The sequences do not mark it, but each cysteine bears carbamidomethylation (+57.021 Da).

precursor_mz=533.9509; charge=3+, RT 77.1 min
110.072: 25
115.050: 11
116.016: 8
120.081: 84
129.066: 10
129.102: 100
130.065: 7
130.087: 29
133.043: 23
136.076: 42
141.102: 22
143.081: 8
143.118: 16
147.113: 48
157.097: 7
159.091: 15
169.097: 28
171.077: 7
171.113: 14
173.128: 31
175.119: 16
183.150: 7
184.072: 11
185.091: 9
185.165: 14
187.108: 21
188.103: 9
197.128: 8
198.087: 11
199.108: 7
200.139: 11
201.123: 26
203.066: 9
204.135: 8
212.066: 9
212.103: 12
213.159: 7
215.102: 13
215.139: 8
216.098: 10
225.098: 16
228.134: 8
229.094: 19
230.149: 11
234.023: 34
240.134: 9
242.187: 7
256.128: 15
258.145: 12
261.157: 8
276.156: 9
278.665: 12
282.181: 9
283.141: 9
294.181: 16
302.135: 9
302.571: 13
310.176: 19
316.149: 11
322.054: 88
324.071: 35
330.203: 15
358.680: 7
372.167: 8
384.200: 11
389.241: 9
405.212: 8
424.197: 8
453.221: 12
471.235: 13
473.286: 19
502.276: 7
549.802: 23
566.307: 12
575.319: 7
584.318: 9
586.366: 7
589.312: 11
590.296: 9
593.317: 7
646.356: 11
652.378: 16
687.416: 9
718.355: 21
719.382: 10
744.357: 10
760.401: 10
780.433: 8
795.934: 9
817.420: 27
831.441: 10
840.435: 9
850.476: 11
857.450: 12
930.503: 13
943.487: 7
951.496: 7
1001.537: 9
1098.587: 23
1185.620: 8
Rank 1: LSDVSPALVESHFAK
Probability correct: 0.99
Elemental formula: C72H114N18O23 | Calculated mass: 1598.8304 Da | Error: +0.3 ppm | Share of listed intensity explained: 34% | Bond coverage: 11 of 14 | Source protein: 3-hydroxyisobutyryl-CoA hydrolase, mitochondrial (GEV33_007785, A0A8J6LAP1) | Neutral mass: 1598.831 Da | Residues whose order the peaks leave open: L1-S2, H12-A14
Peak labels:
mz,ion
110.072,Imm-H
120.081,Imm-F
129.102,y1-H2O
130.087,y1-NH3
147.113,y1
173.128,a2
200.139,y2-H2O
201.123,b2
256.128,int(SPA)
282.181,int(PAL)
302.135,int(SDV)
316.149,b3
372.167,int(SHF)
502.276,y4
549.802,y10 2+
584.318,y11-H2O 2+
589.312,y5
593.317,y11 2+
718.355,y6
817.420,y7
930.503,y8
1001.537,y9
1185.620,y11

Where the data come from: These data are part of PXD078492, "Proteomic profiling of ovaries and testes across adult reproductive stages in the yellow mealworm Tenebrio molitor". Sample origin: Tenebrio molitor. The sample: material: ovary; time: 1 days post-eclosion. Digestion was done with trypsin. Measured on Q Exactive HF (HCD).